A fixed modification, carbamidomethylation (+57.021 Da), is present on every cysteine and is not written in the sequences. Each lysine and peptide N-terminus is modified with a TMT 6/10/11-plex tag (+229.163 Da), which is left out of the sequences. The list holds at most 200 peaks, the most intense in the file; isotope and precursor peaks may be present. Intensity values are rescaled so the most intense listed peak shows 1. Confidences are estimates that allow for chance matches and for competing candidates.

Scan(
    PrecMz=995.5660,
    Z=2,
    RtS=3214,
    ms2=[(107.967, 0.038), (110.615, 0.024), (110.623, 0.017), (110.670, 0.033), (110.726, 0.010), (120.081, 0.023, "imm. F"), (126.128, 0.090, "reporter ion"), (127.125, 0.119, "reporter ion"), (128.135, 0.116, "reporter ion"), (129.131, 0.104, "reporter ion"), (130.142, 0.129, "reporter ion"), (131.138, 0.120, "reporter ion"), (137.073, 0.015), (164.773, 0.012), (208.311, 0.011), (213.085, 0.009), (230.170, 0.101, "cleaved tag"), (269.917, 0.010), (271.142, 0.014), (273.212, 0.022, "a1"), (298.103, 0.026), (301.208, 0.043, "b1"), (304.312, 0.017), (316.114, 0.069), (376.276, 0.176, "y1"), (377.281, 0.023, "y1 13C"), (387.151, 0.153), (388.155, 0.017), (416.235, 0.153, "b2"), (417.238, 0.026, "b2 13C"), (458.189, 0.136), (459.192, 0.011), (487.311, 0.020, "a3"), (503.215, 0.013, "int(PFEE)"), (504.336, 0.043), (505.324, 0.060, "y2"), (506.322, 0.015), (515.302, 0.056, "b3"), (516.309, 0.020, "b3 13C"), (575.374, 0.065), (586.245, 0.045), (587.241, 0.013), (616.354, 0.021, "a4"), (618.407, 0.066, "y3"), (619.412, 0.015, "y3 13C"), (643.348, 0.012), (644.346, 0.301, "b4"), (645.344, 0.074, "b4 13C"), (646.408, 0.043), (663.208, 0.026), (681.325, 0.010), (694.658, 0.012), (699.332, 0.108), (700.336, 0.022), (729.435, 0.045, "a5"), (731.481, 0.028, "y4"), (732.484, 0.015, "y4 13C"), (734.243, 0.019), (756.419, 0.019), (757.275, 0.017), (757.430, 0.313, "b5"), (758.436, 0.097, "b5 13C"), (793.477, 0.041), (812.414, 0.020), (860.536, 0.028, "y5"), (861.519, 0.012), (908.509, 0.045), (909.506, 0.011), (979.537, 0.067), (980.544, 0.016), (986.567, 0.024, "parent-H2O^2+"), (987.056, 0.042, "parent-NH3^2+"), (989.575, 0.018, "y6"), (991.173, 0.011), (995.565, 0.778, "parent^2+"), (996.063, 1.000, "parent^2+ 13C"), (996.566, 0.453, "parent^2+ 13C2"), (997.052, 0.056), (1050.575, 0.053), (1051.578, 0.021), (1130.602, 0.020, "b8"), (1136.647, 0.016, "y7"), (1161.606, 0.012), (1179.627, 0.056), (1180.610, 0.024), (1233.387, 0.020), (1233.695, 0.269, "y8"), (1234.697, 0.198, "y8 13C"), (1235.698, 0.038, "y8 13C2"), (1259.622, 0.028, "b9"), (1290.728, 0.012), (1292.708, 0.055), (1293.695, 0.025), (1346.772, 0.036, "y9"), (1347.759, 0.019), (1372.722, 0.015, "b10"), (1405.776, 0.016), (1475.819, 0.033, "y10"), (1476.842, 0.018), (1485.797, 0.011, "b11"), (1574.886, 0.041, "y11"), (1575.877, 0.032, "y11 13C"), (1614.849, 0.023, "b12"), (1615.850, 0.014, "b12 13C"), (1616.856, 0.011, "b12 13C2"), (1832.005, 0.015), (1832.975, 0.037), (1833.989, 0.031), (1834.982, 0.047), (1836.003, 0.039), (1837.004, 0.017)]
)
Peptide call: ADVEIPFEEILEK [99%]
Modifications: only the fixed ones
Molecular formula: C86[13C]8H150N16[15N]2O28
Cleavages seen: 12 of 12
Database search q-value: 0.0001
Protein match: Wolframin ER transmembrane glycoprotein (Wfs1, E9PT53)
Position in protein: 136-148
Stretches of unproven order: none

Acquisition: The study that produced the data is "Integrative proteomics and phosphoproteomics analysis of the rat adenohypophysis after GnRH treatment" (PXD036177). The specimen is from Rattus norvegicus. The study asks how gonadotropin-releasing hormone (GnRH) stimulation changes protein abundance and protein phosphorylation in the rat adenohypophysis, in relation to FSH synthesis and secretion. Male rats received a GnRH analog (gonadorelin) or served as negative controls, three pooled replicates per group. Samples were TMT-labelled, combined, fractionated by high-pH HPLC and analysed for the proteome and an IMAC-enriched phosphoproteome. The sample: material: adenohypophysis; multiplexed conditions: negative control and GnRH (gonadorelin) treated. Proteolysis: trypsin. Note that the data were acquired on Q Exactive HF with HCD fragmentation.